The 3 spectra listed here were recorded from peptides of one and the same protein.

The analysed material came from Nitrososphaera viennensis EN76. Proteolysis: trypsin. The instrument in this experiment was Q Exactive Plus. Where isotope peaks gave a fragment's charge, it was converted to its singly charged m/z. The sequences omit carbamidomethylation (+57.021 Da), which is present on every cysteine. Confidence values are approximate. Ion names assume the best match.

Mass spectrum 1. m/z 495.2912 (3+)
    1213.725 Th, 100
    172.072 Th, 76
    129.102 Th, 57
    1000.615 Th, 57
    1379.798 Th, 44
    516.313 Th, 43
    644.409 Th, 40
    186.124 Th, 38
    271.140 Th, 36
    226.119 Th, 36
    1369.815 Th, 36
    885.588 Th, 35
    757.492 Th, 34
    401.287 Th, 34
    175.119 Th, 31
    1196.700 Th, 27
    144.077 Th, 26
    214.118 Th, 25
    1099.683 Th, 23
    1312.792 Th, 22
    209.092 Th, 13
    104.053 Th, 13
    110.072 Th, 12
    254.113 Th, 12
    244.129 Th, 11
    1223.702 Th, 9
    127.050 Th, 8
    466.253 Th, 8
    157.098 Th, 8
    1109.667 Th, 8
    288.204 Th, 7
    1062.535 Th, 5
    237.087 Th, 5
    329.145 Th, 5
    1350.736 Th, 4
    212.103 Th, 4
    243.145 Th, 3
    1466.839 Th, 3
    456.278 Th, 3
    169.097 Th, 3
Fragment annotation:
y1+ +R	175.119
y2+ +I	288.204
y3+ +L	401.287
y4+ +D	516.313
y5+ +K	644.409
y6+ +L	757.492
y7+ +K	885.588
y8+ +D	1000.615
y9+ +V	1099.683
y10+ +N	1213.725
y11+ +V	1312.792
y12+ +G	1369.815
b2+ +NG	172.072
b3+ +V	271.140
y10-NH3+	1196.700
b3-NH3+	254.113
a2+	144.077
a3+	243.145
int. GV-CO	129.102
int. GV	157.098
int. VN-CO	186.124
int. VN	214.118
int. DK	244.129
int. NVD	329.145
int. VDKL	456.278
Best hit: NGVNVDKLKDLIR, 0.99

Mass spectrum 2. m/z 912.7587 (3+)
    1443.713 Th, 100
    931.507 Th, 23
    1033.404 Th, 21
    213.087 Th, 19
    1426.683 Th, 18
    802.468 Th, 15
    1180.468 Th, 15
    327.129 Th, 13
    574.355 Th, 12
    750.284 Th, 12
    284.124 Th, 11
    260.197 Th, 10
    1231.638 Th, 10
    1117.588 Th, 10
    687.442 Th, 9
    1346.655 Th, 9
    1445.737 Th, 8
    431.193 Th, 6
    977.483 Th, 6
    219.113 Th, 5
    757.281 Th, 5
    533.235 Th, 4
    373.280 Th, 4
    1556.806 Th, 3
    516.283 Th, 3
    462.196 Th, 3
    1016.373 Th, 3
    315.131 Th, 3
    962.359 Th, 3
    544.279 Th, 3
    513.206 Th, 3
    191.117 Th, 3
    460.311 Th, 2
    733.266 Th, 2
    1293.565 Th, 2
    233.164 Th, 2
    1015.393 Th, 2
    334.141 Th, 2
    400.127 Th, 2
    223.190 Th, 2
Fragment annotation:
y2+ +LK	260.197
y3+ +I	373.280
y4+ +S	460.311
y5+ +N	574.355
y6+ +I	687.442
y7+ +D	802.468
y8+ +E	931.507
y9+ +W	1117.588
y10+ +N	1231.638
y11+ +D	1346.655
y12+ +P	1443.713
y13+ +L	1556.806
b2+ +FA	219.113
b3+ +D	334.141
b4+ +Q	462.196
b5+ +A	533.235
b7+ +GC	750.284
b9+ +PD	962.359
b10+ +A	1033.404
b11+ +F	1180.468
b12+ +L	1293.565
y12-NH3+	1426.683
b7-NH3+	733.266
b10-H2O+	1015.393
b10-NH3+	1016.373
a2+	191.117
int. PD	213.087
int. PDA	284.124
int. ADQ	315.131
int. PDN	327.129
int. PDAF	431.193
int. PDNW	513.206
int. PDAFL	544.279
int. PDNWED	757.281
Best hit: FADQAGCPDAFLPDNWEDINSILK, 0.99

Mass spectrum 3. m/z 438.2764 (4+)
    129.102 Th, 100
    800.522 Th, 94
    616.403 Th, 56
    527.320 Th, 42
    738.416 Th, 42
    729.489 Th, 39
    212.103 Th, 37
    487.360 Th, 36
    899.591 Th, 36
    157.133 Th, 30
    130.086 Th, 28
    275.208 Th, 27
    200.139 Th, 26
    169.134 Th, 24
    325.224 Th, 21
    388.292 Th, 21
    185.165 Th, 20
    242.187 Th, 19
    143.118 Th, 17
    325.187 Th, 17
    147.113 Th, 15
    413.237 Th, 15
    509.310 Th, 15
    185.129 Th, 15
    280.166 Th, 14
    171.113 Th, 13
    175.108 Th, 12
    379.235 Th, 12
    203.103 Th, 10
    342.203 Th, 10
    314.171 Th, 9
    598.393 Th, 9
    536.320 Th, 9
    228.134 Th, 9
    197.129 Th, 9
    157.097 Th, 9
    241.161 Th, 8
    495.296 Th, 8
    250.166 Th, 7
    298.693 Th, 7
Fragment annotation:
y1+ +K	147.113
y2+ +K	275.208
y3+ +L	388.292
y4+ +V	487.360
y5+ +E	616.403
y6+ +L	729.489
y7+ +A	800.522
y8+ +V	899.591
b2+ +TT	203.103
b5+ +KPV	527.320
b7+ +PN	738.416
y1-H2O+	129.102
y1-NH3+	130.086
y5-H2O+	598.393
b3-NH3+	314.171
b3-H2O++	157.097
b5-H2O+	509.310
a2+	175.108
int. VA-CO	143.118
int. AL-CO	157.133
int. PV-CO	169.134
int. VA	171.113
int. AL	185.129
int. PV	197.129
int. NI-CO	200.139
int. PN	212.103
int. NI	228.134
int. LK	242.187
int. PNI	325.187
int. KPV	325.224
int. LEV	342.203
int. VALE	413.237
int. PNIVA	495.296
Best hit: TTKPVPNIVALEVLKK, 0.99

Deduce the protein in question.
Ferritin, Dps family protein (dps3, A0A060HM71).

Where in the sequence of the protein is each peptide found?
TTKPVPNIVALEVLKK (9-24), NGVNVDKLKDLIR (25-37), FADQAGCPDAFLPDNWEDINSILK (101-124).

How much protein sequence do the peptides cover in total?
Coverage = 53/201 residues = 26%.